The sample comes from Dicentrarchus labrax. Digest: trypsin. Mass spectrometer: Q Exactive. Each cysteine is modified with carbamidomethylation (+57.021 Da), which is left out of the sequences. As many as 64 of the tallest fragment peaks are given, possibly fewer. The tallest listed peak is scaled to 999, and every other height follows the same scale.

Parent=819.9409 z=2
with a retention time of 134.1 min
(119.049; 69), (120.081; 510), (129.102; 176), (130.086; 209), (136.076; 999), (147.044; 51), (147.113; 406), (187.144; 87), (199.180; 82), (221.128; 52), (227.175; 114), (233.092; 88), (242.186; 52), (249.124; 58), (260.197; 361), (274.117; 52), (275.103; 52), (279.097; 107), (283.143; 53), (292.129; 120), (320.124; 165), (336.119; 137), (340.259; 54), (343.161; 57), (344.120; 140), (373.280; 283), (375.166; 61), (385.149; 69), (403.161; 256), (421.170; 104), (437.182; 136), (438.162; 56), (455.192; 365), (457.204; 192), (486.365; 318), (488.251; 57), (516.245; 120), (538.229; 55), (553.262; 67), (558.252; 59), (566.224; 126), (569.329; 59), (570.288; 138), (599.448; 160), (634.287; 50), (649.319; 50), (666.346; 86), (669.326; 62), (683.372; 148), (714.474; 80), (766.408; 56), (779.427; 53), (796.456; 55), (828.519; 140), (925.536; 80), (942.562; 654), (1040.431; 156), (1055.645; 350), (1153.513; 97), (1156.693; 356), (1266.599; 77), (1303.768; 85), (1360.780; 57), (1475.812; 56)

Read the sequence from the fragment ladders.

Precursor m/z = 819.9409, charge = 2+, neutral mass = 1637.867 Da.

In the y series, reading runs from the C-terminus and begins at water plus a proton (19.018):
y1 147.113: +128.095 = K
y2 260.197: +113.084 = L/I
y3 373.280: +113.083 = L/I
y4 486.365: +113.085 = L/I
y5 599.448: +113.083 = L/I
y6 714.474: +115.026 = D
y7 828.519: +114.045 = N
y8 942.562: +114.043 = N
y9 1055.645: +113.083 = L/I
y10 1156.693: +101.048 = T
y11 1303.768: +147.075 = F
y12 1360.780: +57.012 = G
y13 1475.812: +115.032 = tentatively D
Delta (MH+ - last y): 163.06 = Y

b series, N-terminal end first, starting from the mass of a proton (1.007):
b2 279.097: +278.090 = a mass that would fit D + Y, or F + M, or M + M(+15.99)
b3 336.119: +57.022 = G
b(n) 1040.431: +704.312 = a gap that this step does not resolve
b(n) 1153.513: +113.082 = L/I
b(n) 1266.599: +113.086 = L/I
From the last b ion to the whole peptide (MH+ - H2O): 354.26 = a gap that this step does not resolve

Sequence with mass gaps: Y[115.032]GFTLNNDLLLLK. Mass does not tell L from I, so L stands for either.

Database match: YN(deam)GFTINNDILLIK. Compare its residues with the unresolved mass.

115.032: N(deam), 115.027 by calculation
Its calculated mass is 1637.866 Da, and the precursor gives 1637.867.

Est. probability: 0.99
Identified fragments:
136.08,imm Y
942.56,y8
120.08,imm F
147.11,y1
260.20,y2
1156.69,y10
1055.65,y9
486.37,y4
373.28,y3
130.09,y1-NH3
457.20,internal-INND
129.10,y1-H2O
320.12,internal-N(deam)GF
599.45,y5
1040.43,b9
344.12,internal-NND
828.52,y7
336.12,b3
566.22,b5-H2O
227.18,internal-IL
279.10,b2
421.17,internal-N(deam)GFT
1153.51,b10
1303.77,y11
199.18,internal-IL-CO
714.47,y6
925.54,y8-NH3
1266.60,b11
249.12,internal-FT
1360.78,y12
343.16,internal-NDI
1475.81,y13
340.26,internal-ILL
242.19,y2-H2O
221.13,internal-FT-CO